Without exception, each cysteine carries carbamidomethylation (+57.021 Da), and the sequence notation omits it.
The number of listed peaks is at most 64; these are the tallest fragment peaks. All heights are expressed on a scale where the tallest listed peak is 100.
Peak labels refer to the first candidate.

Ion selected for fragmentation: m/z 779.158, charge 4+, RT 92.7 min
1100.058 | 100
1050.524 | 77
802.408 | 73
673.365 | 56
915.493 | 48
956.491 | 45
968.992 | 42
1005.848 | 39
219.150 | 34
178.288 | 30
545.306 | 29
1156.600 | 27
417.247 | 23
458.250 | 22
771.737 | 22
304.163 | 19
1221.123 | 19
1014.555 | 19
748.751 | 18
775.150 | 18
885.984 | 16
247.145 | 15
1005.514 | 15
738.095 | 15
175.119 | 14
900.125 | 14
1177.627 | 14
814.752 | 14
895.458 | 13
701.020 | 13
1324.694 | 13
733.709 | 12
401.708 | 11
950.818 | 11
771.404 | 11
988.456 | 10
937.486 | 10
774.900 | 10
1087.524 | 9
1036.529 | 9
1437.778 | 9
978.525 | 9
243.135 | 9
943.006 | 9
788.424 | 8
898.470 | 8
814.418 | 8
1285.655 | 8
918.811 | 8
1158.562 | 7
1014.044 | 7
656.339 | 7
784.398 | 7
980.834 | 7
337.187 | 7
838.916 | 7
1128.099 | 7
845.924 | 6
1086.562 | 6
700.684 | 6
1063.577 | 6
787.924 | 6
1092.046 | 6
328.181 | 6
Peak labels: y1+ +R 175.119; y2+ +E 304.163; y3+ +I 417.247; y4+ +Q 545.306; y5+ +Q 673.365; y5++ 337.187; y6+ +E 802.408; y6++ 401.708; y7+ +L 915.493; y7++ 458.250; y8+ +V 1014.555; y9+ +Y 1177.627; y10+ +F 1324.694; y11+ +L 1437.778; y12++ +H 787.924; y14++ +PV 885.984; y15++ +N 943.006; y16++ +A 978.525; y17++ +A 1014.044; y18++ +V 1063.577; y19++ +E 1128.099; y24+++ 956.491; y25+++ +F 1005.514; b2+ +VF 247.145; b8+ 988.456; b9+ +V 1087.524; b10+ +A 1158.562; b15++ 838.916; b16++ +L 895.458; b17++ +F 968.992; b18++ +Y 1050.524; b18+++ 700.684; b19++ +V 1100.058; b19+++ 733.709; b20++ +L 1156.600; b20+++ 771.404; b21++ +E 1221.123; b21+++ 814.418; b24+++ +QQI 937.486; y5-NH3+ 656.339; y5-H2O++ 328.181; y6-H2O+ 784.398; y7-NH3+ 898.470; a2+ 219.150; precursor-NH3++++ 774.900; LE internal 243.135; b18+++ isotope 701.020; b20+++ isotope 771.737; precursor-NH3++++ isotope 775.150; y12++ isotope 788.424; b21+++ isotope 814.752; y25+++ isotope 1005.848
Leading candidate: VFNFDHVEVAANPVHLFYVLEQQIER (0.99)
PTMs: none | Backbone bonds with an ion: 20 of 25 | Protein: Serine/threonine kinase YeaG (yeaG, P0ACY5)

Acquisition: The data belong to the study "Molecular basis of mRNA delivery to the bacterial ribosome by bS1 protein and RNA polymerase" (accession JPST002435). The sample analysed here came from Escherichia coli. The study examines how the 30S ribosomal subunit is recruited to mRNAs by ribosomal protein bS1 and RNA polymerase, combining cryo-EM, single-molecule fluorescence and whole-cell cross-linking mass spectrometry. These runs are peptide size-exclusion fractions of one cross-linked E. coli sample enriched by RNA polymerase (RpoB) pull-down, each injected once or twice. Sample conditions: fraction: peptide SEC fraction 7. Protease used: trypsin. Fragment spectra were generated by HCD and measured on Orbitrap Fusion Lumos.